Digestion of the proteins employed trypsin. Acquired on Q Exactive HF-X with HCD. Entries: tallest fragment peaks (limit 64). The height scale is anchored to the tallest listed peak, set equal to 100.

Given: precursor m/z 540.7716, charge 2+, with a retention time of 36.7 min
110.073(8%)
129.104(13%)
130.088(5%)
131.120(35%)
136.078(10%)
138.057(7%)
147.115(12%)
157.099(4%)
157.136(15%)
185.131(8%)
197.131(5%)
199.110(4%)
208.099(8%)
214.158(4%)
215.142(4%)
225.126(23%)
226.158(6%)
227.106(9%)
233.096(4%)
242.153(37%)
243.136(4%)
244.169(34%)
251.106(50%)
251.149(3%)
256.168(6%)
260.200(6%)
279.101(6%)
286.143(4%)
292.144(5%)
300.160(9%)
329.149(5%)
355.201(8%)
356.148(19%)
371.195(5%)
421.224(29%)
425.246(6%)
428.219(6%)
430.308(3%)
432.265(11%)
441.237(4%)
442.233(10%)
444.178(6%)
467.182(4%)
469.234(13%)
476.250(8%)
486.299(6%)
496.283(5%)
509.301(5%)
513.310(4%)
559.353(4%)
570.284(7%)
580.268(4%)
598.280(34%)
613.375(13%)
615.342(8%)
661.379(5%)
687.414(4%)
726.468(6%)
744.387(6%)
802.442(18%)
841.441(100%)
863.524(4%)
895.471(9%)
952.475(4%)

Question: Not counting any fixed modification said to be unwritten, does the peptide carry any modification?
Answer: No modifications to list.

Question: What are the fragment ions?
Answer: 147.115 y_1, 260.200 y_2, 430.308 y_4, 559.353 y_5, 687.414 y_6, 802.442 y_7, 279.101 b_2, 129.104 y_1-H2O, 130.088 y_1-NH3, 251.106 a_2, 136.078 imm. Y

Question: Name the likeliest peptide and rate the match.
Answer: DYDQEAVLK
Est. probability: 99%

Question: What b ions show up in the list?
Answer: b2.

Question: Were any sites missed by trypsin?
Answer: None were missed.

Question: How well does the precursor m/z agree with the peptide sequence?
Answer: Calculated m/z 540.7640 implies an error of +14.0 ppm.

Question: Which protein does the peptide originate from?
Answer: Family 65 glycosyl hydrolase (CKN69_04745, A0A7Z8D0G3, Carnobacterium divergens), residues 264 to 272.